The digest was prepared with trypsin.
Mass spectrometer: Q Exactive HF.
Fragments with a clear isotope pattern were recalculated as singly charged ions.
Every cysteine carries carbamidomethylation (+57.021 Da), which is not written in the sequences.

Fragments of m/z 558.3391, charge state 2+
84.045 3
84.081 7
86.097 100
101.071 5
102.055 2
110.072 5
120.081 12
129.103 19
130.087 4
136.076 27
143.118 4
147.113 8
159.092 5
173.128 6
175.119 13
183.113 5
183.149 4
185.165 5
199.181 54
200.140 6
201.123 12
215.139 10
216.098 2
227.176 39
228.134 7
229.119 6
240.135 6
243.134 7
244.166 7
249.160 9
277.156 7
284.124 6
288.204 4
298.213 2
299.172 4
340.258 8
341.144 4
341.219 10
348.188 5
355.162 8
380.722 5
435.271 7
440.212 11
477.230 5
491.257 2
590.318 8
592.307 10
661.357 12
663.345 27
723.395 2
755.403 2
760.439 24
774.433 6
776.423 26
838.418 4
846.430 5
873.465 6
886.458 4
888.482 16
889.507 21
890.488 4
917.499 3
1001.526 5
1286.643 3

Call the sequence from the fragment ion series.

The neutral mass is 1114.664 Da for the 2+ precursor at m/z 558.3391.

Beginning at water plus a proton (19.018), read the y ions from the C-terminus:
y1 175.119: +156.101 = R
y ion 491.257: +316.138 = a mass that would fit C(+57.02) + R
y ion 592.307: +101.050 = T
y ion 663.345: +71.038 = A
y ion 776.423: +113.078 = L/I
y ion 889.507: +113.084 = L/I
Between the last y ion and the whole peptide (MH+): 226.16 = tentatively L/I + L/I

b ladder, starting at 1.007 for a proton, read from the N-terminus:
b2 227.176: +226.169 = tentatively L/I + L/I
b3 340.258: +113.082 = L/I

Together the steps give <226.169>LLAT<316.138>R, with each open stretch written as its mass. Leu and Ile weigh the same, so both are written L.

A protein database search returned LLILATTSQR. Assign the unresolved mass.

LL weighs 226.168, for the gap of 226.169.
TSQ weighs 316.138, for the gap of 316.138.
Whole peptide: calculated 1114.671 Da, measured 1114.664.

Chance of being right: 90%
Explained peaks: Imm-Q-17 84.045; Imm-L/I 86.097; Imm-Q 101.071; y1 175.119; a2 199.181; int SQ 216.098; b2 227.176; int ILA 298.213; b3 340.258; y4 491.257; y5 592.307; y6 663.345; y7 776.423; y8 889.507